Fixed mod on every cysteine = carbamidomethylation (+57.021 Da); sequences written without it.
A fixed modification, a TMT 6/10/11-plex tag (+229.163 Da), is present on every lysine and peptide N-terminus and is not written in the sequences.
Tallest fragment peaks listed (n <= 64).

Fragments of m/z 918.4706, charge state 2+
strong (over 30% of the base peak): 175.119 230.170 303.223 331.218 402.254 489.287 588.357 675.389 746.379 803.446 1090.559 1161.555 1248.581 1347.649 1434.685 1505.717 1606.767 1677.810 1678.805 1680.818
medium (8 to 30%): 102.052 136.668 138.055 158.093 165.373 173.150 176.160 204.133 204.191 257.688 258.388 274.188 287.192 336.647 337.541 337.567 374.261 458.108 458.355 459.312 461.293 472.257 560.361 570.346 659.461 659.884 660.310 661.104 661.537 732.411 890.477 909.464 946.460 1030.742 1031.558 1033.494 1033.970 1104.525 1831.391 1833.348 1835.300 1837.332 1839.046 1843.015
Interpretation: TASVSGASAEASGEQVR (very high, 99%)
Bonds covered: 12 of 16
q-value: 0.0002
Protein match: Centrosomal protein of 170 kDa protein B (Cep170b, Q80U49)
Location: 369-385
Observed mass: 1834.927 Da
Residues the ladder does not order: A9-E10, A11-E14
Assignments: {"158.093": "y(1)-NH3", "175.119": "y(1)", "230.170": "whole tag", "274.188": "y(2)", "303.223": "a(1)", "331.218": "b(1)", "374.261": "a(2)", "402.254": "b(2)", "461.293": "a(3)", "489.287": "b(3)", "560.361": "a(4)", "570.346": "b(4)-H2O", "588.357": "b(4)", "675.389": "b(5)", "732.411": "b(6)", "746.379": "y(7)", "803.446": "b(7)", "890.477": "b(8)", "909.464": "p-H2O²⁺", "946.460": "y(9)", "1033.494": "y(10)", "1090.559": "b(10)", "1104.525": "y(11)", "1161.555": "y(12)", "1248.581": "y(13)", "1347.649": "y(14)", "1434.685": "b(14)", "1505.717": "y(16)"}

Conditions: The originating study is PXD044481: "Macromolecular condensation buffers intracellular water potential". organism=Mus musculus. Conditions of this sample: material: primary lung fibroblasts; tmt channels: control, hypoosmotic, hyperosmotic, low temperature, high temperature (duplicates) mixed in one run. The protein sample was treated with trypsin for digestion. Peptides were fragmented with HCD and the spectra were recorded on Q Exactive.